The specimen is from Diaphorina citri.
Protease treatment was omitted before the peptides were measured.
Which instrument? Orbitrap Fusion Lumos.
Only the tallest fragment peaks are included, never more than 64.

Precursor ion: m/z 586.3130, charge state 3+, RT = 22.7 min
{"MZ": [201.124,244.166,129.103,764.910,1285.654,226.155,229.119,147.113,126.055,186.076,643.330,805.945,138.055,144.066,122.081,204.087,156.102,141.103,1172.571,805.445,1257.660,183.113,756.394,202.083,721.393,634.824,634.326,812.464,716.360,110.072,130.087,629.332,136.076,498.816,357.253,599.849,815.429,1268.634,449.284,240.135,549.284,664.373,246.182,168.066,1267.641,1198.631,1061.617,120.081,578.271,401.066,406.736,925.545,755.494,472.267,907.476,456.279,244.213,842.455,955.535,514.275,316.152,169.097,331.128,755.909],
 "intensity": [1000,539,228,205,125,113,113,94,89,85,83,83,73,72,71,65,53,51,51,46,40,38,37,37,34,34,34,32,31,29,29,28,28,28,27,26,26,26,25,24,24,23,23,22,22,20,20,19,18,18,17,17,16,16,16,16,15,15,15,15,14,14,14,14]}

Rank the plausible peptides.
- DISNENTIDRNKIPK, confident, 99%

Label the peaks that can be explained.
y1-H2O	129.10
y1-NH3	130.09
y1	147.11
a2	201.12
int SN	202.08
y2-H2O	226.16
b2	229.12
y2	244.17
b3	316.15
int SNE	331.13
y3	357.25
int DRNK	514.28
y10++	599.85
y11++	664.37
y12++	721.39
y6	755.49
y13-H2O++	755.91
y13-NH3++	756.39
y13++	764.91

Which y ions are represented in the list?
y1, y2, y3, y6, y10, y11, y12 and y13.

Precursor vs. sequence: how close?
m/z (calc) = 586.3111; error = +3.2 ppm.